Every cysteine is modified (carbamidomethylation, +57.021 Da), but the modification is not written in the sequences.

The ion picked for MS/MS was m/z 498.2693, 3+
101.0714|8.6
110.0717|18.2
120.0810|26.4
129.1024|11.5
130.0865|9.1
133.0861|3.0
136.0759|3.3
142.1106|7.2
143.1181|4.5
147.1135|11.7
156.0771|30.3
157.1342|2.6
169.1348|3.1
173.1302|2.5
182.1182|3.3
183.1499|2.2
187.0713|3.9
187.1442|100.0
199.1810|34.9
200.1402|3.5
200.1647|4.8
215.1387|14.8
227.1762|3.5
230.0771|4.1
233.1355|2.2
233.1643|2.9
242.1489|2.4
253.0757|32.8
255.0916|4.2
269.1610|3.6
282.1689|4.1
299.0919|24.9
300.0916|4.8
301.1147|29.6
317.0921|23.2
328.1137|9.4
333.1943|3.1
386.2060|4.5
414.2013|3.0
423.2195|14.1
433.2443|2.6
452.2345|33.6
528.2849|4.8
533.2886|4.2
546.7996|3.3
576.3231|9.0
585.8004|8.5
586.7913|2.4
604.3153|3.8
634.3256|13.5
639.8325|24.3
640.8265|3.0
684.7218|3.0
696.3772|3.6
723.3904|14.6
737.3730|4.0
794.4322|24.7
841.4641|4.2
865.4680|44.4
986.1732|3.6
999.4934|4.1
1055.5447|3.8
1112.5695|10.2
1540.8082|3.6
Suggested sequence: TLADNIAAFSRWK (confidence 99%)
Modified residues: none
Molecular formula: C68H105N19O19
Calculated monoisotopic mass: 1491.7834 Da
Error: +1.8 ppm
Matched intensity: 48%
Source protein: 2-Hydroxyacid oxidase 1 (HAO1, Q9UJM8)
Taxon: Homo sapiens
Residues whose order the peaks leave open: N5-I6, S10-R11
Explained peaks:
101.0714|8.6 none
110.0717|18.2 none
120.0810|26.4 Imm-F
129.1024|11.5 y1-H2O
130.0865|9.1 y1-NH3
133.0861|3.0 none
136.0759|3.3 none
142.1106|7.2 none
143.1181|4.5 none
147.1135|11.7 y1
156.0771|30.3 none
157.1342|2.6 none
169.1348|3.1 none
173.1302|2.5 none
182.1182|3.3 none
183.1499|2.2 none
187.0713|3.9 int(AD)
187.1442|100.0 a2
199.1810|34.9 none
200.1402|3.5 none
200.1647|4.8 none
215.1387|14.8 b2
227.1762|3.5 none
230.0771|4.1 int(DN)
233.1355|2.2 none
233.1643|2.9 none
242.1489|2.4 none
253.0757|32.8 none
255.0916|4.2 none
269.1610|3.6 none
282.1689|4.1 none
299.0919|24.9 none
300.0916|4.8 none
301.1147|29.6 int(ADN)
317.0921|23.2 none
328.1137|9.4 none
333.1943|3.1 y2
386.2060|4.5 none
414.2013|3.0 int(LADN)
423.2195|14.1 none
433.2443|2.6 y7²⁺
452.2345|33.6 none
528.2849|4.8 none
533.2886|4.2 none
546.7996|3.3 y9²⁺
576.3231|9.0 y4
585.8004|8.5 none
586.7913|2.4 none
604.3153|3.8 y10²⁺
634.3256|13.5 none
639.8325|24.3 y11²⁺
640.8265|3.0 none
684.7218|3.0 none
696.3772|3.6 y12²⁺
723.3904|14.6 y5
737.3730|4.0 none
794.4322|24.7 y6
841.4641|4.2 none
865.4680|44.4 y7
986.1732|3.6 none
999.4934|4.1 none
1055.5447|3.8 none
1112.5695|10.2 none
1540.8082|3.6 none

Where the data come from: The material is from Homo sapiens. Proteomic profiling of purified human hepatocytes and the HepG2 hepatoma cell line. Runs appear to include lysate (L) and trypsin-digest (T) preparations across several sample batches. Recorded for this sample: method: Q Exactive, LC-MS/MS. The experiment used HCD for fragmentation.